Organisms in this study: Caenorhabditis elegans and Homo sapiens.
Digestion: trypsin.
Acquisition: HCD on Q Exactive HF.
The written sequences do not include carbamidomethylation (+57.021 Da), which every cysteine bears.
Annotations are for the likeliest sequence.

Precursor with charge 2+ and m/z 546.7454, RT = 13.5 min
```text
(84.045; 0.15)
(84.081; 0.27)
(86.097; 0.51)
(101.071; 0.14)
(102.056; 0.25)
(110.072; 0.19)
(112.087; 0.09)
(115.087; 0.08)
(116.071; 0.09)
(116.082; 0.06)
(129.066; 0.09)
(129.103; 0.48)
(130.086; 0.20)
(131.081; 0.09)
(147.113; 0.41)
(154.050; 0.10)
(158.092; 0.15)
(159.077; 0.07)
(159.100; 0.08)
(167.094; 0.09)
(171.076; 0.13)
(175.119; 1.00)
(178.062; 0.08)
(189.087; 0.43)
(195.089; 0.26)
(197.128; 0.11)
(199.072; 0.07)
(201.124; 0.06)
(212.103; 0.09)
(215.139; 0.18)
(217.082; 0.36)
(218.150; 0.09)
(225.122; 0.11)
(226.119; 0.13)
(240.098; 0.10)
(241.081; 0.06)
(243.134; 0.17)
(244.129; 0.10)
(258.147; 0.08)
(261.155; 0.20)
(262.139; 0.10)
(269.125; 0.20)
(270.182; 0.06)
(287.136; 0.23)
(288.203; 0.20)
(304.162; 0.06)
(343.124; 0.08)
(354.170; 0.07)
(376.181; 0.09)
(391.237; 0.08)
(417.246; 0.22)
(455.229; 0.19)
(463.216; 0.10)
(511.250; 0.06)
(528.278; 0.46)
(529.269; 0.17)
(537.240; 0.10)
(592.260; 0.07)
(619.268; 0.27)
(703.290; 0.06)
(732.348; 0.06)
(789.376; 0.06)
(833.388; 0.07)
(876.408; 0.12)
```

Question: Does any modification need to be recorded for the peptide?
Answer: No, nothing to report.

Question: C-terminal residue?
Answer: The residue is lysine (K).

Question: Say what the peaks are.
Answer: y1 147.113, y2 261.155, y3 376.181, y6 619.268, y7 732.348, y8 789.376, y9 876.408, b2 217.082, y1-H2O 129.103, y1-NH3 130.086, y2-NH3 244.129, b2-H2O 199.072, b4-H2O 343.124, a2 189.087, internal SGI 258.147, imm E-H2O 84.045, imm K-NH3 84.081, imm L/I 86.097, imm E 102.056

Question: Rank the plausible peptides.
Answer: SESGIGGEDNK
Match confidence: high

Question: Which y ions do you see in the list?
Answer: y1, y2, y3, y6, y7, y8 and y9.

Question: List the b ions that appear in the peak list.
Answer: b2.